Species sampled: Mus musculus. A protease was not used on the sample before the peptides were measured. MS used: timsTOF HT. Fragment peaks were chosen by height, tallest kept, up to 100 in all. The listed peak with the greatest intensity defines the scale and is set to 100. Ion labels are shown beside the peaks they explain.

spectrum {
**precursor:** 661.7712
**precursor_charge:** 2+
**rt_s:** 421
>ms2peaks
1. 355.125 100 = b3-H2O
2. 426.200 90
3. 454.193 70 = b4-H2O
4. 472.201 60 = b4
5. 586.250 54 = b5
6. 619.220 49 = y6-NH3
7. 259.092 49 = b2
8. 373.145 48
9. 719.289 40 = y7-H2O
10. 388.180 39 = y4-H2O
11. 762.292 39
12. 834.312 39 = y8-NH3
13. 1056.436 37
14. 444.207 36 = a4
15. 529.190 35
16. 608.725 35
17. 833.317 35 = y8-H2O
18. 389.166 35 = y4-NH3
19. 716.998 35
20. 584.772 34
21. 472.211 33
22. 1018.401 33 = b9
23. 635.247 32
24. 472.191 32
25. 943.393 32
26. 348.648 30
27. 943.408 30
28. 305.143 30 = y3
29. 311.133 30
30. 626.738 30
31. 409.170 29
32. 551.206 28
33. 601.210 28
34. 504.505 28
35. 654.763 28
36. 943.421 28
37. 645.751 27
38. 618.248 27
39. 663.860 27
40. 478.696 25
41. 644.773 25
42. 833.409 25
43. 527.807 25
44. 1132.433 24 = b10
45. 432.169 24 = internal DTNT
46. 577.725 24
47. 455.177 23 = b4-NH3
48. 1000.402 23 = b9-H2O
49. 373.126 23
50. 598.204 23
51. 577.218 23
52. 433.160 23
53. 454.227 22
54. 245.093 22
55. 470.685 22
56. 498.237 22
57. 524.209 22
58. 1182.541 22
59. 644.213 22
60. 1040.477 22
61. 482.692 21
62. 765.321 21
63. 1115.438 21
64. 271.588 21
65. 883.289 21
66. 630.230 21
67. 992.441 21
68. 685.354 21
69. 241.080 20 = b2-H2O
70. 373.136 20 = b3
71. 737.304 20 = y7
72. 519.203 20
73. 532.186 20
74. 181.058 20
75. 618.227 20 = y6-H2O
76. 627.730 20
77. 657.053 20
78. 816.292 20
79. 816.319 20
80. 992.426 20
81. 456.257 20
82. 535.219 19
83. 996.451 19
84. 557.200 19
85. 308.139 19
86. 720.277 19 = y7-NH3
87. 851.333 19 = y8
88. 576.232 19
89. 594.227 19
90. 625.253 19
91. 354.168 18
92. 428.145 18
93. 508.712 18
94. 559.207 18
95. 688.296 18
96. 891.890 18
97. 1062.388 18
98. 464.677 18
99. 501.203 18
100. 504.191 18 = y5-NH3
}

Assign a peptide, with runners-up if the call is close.
EENVNTDDTNTA
Reliability: 99%
Competing matches: none close

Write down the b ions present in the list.
b2, b3, b4, b5, b9 and b10.

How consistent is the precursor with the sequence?
The m/z calculates to 661.7708, so the error is +0.7 ppm.

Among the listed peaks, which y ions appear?
y3, y7 and y8.